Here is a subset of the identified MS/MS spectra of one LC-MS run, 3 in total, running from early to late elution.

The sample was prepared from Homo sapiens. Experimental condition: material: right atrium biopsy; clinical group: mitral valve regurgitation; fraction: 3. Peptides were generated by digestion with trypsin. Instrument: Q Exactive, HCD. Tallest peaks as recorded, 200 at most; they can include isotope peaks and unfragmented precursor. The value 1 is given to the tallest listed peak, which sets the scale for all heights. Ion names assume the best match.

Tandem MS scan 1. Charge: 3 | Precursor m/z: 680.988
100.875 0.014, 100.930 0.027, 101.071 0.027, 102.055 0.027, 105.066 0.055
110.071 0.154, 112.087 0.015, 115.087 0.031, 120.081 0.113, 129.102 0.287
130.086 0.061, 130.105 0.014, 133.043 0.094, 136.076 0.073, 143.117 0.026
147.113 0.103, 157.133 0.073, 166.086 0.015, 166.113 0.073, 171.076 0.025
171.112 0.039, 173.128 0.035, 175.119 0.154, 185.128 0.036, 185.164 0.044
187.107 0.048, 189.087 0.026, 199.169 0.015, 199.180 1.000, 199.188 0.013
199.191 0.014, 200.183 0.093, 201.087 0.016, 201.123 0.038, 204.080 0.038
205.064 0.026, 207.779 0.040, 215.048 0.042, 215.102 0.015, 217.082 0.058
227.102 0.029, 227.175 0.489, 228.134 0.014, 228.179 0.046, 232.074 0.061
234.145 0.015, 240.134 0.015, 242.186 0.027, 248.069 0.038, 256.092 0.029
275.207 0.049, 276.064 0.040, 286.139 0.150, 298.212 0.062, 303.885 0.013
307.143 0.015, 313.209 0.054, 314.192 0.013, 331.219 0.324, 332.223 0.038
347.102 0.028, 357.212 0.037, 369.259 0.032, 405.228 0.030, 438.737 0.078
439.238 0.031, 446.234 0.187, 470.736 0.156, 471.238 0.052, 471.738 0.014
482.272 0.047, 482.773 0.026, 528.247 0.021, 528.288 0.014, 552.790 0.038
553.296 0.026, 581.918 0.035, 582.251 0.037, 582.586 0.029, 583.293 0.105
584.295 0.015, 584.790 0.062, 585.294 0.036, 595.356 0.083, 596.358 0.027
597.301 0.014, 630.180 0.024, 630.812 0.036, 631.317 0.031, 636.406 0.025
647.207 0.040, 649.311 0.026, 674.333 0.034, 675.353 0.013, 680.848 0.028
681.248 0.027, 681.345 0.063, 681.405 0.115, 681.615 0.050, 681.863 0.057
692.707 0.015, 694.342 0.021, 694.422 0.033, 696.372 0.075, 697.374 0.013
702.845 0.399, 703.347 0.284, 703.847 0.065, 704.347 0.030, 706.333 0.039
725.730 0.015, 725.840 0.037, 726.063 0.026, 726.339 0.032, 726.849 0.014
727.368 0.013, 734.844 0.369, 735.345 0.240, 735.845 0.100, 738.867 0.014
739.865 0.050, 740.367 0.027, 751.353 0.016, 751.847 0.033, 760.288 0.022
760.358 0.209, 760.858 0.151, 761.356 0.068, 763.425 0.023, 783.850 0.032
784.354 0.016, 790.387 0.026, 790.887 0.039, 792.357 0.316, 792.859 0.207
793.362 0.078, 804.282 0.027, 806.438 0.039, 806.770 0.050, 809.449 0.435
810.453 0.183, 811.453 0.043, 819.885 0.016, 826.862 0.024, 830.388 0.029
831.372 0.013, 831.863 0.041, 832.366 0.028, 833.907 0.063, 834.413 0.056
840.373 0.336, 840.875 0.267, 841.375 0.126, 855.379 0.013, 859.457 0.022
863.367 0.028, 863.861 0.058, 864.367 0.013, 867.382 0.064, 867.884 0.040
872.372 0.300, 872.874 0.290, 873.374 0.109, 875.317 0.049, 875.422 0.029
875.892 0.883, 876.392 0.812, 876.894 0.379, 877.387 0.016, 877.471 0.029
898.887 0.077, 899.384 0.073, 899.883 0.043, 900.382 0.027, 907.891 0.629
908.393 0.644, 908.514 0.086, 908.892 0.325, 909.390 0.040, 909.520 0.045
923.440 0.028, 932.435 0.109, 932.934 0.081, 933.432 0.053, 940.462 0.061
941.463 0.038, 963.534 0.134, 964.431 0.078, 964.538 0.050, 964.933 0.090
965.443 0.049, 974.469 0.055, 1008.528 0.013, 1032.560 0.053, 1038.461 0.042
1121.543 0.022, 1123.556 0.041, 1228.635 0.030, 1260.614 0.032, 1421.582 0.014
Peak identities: E immonium at 102.055; R-NH3 immonium at 112.087; F immonium at 120.081; C(cam) immonium at 133.043; internal-LA-CO at 157.133; y2 2+ at 166.113; y1 at 175.119; internal-LA at 185.128; internal-VD-CO at 187.107; internal-DT-CO at 189.087; a2 at 199.180; a2 isotope at 200.183; internal-AC(+57.02)-CO at 204.080; internal-VD at 215.102; internal-DT at 217.082; b2 at 227.175; b2 isotope at 228.179; internal-AC(+57.02) at 232.074; internal-C(+57.02)D-CO at 248.069; internal-C(+57.02)D at 276.064; b3 at 298.212; y2-H2O at 313.209; y2-NH3 at 314.192; y2 at 331.219; y2 isotope at 332.223; internal-AC(+57.02)D at 347.102; y7-CH4SO 2+ at 438.737; y7-CH4SO 2+ isotope at 439.238; y7 2+ at 470.736; y7 2+ isotope at 471.238; y7 2+ 2nd isotope at 471.738; y8 2+ at 528.247; y4-NH3 at 528.288; y9-CH4SO 2+ at 552.790; y9-CH4SO 2+ isotope at 553.296; y14 3+ at 581.918; y14 3+ isotope at 582.251; y14 3+ 2nd isotope at 582.586; y9 2+ at 584.790; y9 2+ isotope at 585.294; y10 2+ at 649.311; y11-CH4SO 2+ at 674.333; y5-NH3 at 675.353; y12-CH4SO 2+ at 702.845; y12-CH4SO 2+ isotope at 703.347; y12-CH4SO 2+ 2nd isotope at 703.847; y12-CH4SO 2+ 3rd isotope at 704.347; y11 2+ at 706.333; y12-H2O 2+ at 725.840; y12-H2O 2+ isotope at 726.339; y12 2+ at 734.844; y12 2+ isotope at 735.345; y12 2+ 2nd isotope at 735.845; y13-CH4SO 2+ at 760.358; y13-CH4SO 2+ isotope at 760.858; y13-CH4SO 2+ 2nd isotope at 761.356; y13-NH3 2+ at 783.850; y13-NH3 2+ isotope at 784.354; y13 2+ at 792.357; y13 2+ isotope at 792.859; y13 2+ 2nd isotope at 793.362; y14-CH4SO 2+ at 840.373; y14-CH4SO 2+ isotope at 840.875; y14-CH4SO 2+ 2nd isotope at 841.375; y14-H2O 2+ at 863.367; y14-NH3 2+ at 863.861; y14-NH3 2+ isotope at 864.367; y14 2+ at 872.372; y14 2+ isotope at 872.874; y14 2+ 2nd isotope at 873.374; y15-CH4SO 2+ at 875.892; y15-CH4SO 2+ isotope at 876.392; y15-CH4SO 2+ 2nd isotope at 876.894; y15-H2O 2+ at 898.887; y15-H2O 2+ isotope at 899.384; y15-H2O 2+ 2nd isotope at 899.883; y15-H2O 2+ 3rd isotope at 900.382; y15 2+ at 907.891; y15 2+ isotope at 908.393; y15 2+ 2nd isotope at 908.892; y15 2+ 3rd isotope at 909.390; y7-NH3 at 923.440; y16-CH4SO 2+ at 932.435; y16-CH4SO 2+ isotope at 932.934; y16-CH4SO 2+ 2nd isotope at 933.432; y7 at 940.462; y7 isotope at 941.463; y16 2+ at 964.431; y16 2+ isotope at 964.933; y16 2+ 2nd isotope at 965.443; y8-NH3 at 1038.461
Peptide matches:
1) LLAC(+57.02)DGNEIDTM(+15.99)FVDRR | very strong, 99%

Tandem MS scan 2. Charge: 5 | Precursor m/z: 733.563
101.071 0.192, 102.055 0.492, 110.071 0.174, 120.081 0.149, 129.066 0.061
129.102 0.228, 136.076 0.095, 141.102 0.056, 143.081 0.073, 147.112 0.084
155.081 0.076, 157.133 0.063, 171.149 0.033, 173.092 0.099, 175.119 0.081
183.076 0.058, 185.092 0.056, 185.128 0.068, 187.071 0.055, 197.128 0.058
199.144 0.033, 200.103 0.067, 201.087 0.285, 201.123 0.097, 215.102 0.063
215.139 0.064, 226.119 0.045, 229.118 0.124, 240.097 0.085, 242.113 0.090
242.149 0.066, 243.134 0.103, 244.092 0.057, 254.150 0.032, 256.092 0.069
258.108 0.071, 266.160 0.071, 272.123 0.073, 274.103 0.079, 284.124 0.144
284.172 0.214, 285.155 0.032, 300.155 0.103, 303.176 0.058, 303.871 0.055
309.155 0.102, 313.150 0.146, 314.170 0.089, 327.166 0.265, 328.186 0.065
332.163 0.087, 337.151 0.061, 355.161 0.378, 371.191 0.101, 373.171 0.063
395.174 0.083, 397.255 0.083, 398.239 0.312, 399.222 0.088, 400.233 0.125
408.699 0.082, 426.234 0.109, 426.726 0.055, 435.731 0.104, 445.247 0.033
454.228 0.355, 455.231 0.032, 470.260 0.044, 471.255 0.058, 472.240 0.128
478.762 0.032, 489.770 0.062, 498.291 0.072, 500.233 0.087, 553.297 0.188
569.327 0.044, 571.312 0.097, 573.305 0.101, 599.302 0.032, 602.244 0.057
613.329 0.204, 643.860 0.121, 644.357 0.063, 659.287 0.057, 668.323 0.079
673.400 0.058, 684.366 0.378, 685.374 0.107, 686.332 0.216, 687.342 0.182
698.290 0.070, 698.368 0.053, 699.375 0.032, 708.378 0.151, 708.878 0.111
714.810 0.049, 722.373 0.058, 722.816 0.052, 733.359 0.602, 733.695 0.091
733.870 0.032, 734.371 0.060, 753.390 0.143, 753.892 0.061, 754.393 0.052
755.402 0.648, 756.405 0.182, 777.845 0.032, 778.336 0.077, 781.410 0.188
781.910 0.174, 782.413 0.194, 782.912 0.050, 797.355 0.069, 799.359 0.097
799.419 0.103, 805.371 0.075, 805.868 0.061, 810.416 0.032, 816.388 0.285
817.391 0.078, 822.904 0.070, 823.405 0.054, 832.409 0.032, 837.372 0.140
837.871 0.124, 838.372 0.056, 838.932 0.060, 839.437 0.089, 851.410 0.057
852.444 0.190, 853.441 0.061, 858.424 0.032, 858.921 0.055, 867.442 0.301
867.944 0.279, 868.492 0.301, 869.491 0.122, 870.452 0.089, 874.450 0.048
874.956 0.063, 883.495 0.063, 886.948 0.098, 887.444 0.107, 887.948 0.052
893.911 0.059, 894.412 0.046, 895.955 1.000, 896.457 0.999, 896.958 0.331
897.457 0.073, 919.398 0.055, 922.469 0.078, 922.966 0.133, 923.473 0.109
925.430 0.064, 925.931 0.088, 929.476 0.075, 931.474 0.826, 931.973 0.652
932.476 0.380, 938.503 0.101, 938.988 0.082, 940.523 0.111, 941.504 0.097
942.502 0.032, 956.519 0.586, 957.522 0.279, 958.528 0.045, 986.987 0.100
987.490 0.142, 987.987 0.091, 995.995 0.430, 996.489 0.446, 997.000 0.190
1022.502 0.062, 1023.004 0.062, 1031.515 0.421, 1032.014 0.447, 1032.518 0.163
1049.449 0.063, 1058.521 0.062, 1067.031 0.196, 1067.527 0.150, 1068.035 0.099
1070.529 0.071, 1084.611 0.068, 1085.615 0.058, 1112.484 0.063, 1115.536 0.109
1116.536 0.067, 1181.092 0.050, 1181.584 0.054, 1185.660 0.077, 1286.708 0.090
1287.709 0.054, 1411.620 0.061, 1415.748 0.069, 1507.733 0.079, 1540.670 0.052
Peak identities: Q immonium at 101.071; E immonium at 102.055; H immonium at 110.071; F immonium at 120.081; y1-H2O at 129.102; y1 at 147.112; a2 at 157.133; b2 at 185.128; internal-LEG at 300.155; internal-SQP at 313.150; b3 at 332.163; y4 at 398.239; internal-LGDI at 399.222; y9-NH3 2+ at 426.234; b4 at 445.247; y10-H2O 2+ at 489.770; b5 at 573.305; y6 at 613.329; y7 at 684.366; y7 isotope at 685.374; y8 at 755.402; y8 isotope at 756.405; b7-NH3 at 799.359; b7 at 816.388; b7 isotope at 817.391; y9 at 868.492; y9 isotope at 869.491; b8 at 929.476; b9 at 1058.521; b10 at 1115.536; b10 isotope at 1116.536; y15-NH3 at 1507.733
Peptide matches:
1) LAM(+15.99)LQNELEGLGDIFHPMNAEEQAQLAASQPGPK | strong, 90%

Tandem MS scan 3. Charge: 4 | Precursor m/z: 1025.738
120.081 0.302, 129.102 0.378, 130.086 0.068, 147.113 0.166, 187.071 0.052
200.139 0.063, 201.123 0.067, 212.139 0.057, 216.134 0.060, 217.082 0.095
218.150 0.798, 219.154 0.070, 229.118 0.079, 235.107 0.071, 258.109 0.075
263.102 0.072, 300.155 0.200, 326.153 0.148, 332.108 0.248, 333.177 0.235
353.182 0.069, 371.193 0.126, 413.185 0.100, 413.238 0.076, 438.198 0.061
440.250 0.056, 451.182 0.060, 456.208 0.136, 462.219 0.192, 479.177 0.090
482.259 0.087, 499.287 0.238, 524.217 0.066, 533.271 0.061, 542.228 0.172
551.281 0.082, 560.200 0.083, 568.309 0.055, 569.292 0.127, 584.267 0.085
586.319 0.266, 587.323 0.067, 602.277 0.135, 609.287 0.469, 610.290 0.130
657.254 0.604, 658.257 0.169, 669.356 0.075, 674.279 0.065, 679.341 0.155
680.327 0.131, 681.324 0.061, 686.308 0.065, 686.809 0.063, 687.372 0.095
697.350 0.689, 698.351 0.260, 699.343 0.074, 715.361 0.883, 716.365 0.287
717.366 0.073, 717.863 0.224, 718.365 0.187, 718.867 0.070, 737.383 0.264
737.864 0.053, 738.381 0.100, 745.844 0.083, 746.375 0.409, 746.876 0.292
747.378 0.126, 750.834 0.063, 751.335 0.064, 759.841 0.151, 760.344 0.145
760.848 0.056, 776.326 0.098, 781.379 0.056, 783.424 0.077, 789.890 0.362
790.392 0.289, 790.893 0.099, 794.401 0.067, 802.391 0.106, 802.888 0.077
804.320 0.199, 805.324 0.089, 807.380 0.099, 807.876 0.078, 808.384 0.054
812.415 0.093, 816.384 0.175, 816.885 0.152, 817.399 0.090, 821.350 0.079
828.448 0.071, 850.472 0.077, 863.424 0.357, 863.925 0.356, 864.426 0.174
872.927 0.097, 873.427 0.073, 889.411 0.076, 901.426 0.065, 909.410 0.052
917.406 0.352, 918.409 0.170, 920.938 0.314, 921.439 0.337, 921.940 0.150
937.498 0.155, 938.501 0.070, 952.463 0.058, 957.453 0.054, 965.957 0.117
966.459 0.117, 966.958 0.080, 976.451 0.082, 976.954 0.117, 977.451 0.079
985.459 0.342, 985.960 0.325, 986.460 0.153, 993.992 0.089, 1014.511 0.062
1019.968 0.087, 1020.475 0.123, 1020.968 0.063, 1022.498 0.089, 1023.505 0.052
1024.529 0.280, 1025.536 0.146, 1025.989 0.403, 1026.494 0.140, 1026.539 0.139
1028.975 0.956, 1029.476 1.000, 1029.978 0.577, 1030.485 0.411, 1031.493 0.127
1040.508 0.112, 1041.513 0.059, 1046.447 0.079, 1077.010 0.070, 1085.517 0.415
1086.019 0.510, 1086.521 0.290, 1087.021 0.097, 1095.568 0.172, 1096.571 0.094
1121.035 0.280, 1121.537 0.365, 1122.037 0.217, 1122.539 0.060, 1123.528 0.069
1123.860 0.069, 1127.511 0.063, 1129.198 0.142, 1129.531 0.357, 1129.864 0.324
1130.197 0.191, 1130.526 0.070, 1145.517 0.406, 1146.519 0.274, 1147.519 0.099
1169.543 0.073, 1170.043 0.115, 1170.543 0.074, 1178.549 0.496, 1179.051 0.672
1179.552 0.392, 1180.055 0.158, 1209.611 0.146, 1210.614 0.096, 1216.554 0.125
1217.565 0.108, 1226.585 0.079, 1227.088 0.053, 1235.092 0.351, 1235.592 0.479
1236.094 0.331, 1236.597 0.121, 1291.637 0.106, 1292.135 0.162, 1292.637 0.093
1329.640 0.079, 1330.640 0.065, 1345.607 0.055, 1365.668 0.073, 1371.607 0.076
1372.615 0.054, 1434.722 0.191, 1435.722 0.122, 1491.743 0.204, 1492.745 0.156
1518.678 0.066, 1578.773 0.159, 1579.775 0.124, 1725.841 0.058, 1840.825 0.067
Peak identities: F immonium at 120.081; y1-H2O at 129.102; y1-NH3 at 130.086; y1 at 147.113; internal-DA at 187.071; y2-H2O at 200.139; y2-NH3 at 201.123; internal-SK at 216.134; b2 at 217.082; y2 at 218.150; y2 isotope at 219.154; internal-LD at 229.118; internal-FS at 235.107; internal-EQ at 258.109; internal-DF at 263.102; internal-LDA at 300.155; internal-PPM at 326.153; internal-SED at 332.108; y3 at 333.177; internal-EQL-H2O at 353.182; internal-EQL at 371.193; internal-PPMS at 413.185; internal-LLDA at 413.238; b4-H2O at 456.208; y4 at 462.219; internal-SEDF at 479.177; internal-KEQL at 499.287; internal-PPMSE at 542.228; internal-PMSED at 560.200; b5-H2O at 584.267; b5 at 602.277; y5 at 609.287; y5 isotope at 610.290; internal-PPMSED at 657.254; internal-PPMSED isotope at 658.257; b12 2+ at 686.308; b12 2+ isotope at 686.809; b6-H2O at 697.350; b6-H2O isotope at 698.351; b6 at 715.361; b6 isotope at 716.365; b6 2nd isotope at 717.366; y13 2+ at 717.863; y13 2+ isotope at 718.365; y13 2+ 2nd isotope at 718.867; y6 at 737.383; y14-NH3 2+ at 737.864; y6 isotope at 738.381; y14 2+ at 746.375; y14 2+ isotope at 746.876; y14 2+ 2nd isotope at 747.378; b13-H2O 2+ at 750.834; b13-NH3 2+ at 751.335; b13 2+ at 759.841; b13 2+ isotope at 760.344; b13 2+ 2nd isotope at 760.848; y15-NH3 2+ at 781.379; y15 2+ at 789.890; y15 2+ isotope at 790.392; y15 2+ 2nd isotope at 790.893; b7-H2O at 794.401; b14-H2O 2+ at 807.380; b14-H2O 2+ isotope at 807.876; b14-H2O 2+ 2nd isotope at 808.384; b7 at 812.415; b14 2+ at 816.384; b14 2+ isotope at 816.885; y7 at 850.472; y16 2+ at 863.424; y16 2+ isotope at 863.925; y16 2+ 2nd isotope at 864.426; b15 2+ at 872.927; b15 2+ isotope at 873.427; y17 2+ at 920.938; y17 2+ isotope at 921.439; y17 2+ 2nd isotope at 921.940; y8 at 937.498; y8 isotope at 938.501; b17-NH3 2+ at 957.453; b17 2+ at 965.957; b17 2+ isotope at 966.459; b17 2+ 2nd isotope at 966.958; y18-H2O 2+ at 976.451; y18-NH3 2+ at 976.954; y18-NH3 2+ isotope at 977.451; y18 2+ at 985.459; y18 2+ isotope at 985.960; y18 2+ 2nd isotope at 986.460; y19-H2O 2+ at 1019.968; y19-H2O 2+ isotope at 1020.475; y19-H2O 2+ 2nd isotope at 1020.968; b18 2+ at 1022.498; y19 2+ at 1028.975; y19 2+ isotope at 1029.476; y19 2+ 2nd isotope at 1029.978; y19 2+ 3rd isotope at 1030.485; b9 at 1040.508; b9 isotope at 1041.513; y20-NH3 2+ at 1077.010; y20 2+ at 1085.517; y20 2+ isotope at 1086.019; y20 2+ 2nd isotope at 1086.521; y20 2+ 3rd isotope at 1087.021; y10 at 1095.568; y10 isotope at 1096.571; y21 2+ at 1121.035; y21 2+ isotope at 1121.537; y21 2+ 2nd isotope at 1122.037; y21 2+ 3rd isotope at 1122.539; y31 3+ at 1129.198; y31 3+ isotope at 1129.531; y31 3+ 2nd isotope at 1129.864; y31 3+ 3rd isotope at 1130.197; y22-H2O 2+ at 1169.543; y22-NH3 2+ at 1170.043; y22-NH3 2+ isotope at 1170.543; y22 2+ at 1178.549; y22 2+ isotope at 1179.051; y22 2+ 2nd isotope at 1179.552; y22 2+ 3rd isotope at 1180.055; y11 at 1209.611; y11 isotope at 1210.614; y23-NH3 2+ at 1226.585; y23-NH3 2+ isotope at 1227.088; y23 2+ at 1235.092; y23 2+ isotope at 1235.592; y23 2+ 2nd isotope at 1236.094; y23 2+ 3rd isotope at 1236.597; y24 2+ at 1291.637; y24 2+ isotope at 1292.135; y24 2+ 2nd isotope at 1292.637; b12 at 1371.607; b12 isotope at 1372.615; y13 at 1434.722; y13 isotope at 1435.722; y14 at 1491.743; y14 isotope at 1492.745; b13 at 1518.678; y15 at 1578.773; y15 isotope at 1579.775; y16 at 1725.841
Peptide matches:
1) ESKEQLPPMSEDFLLDALSEDFSGPQNASSLKFEDAK | very strong, 99%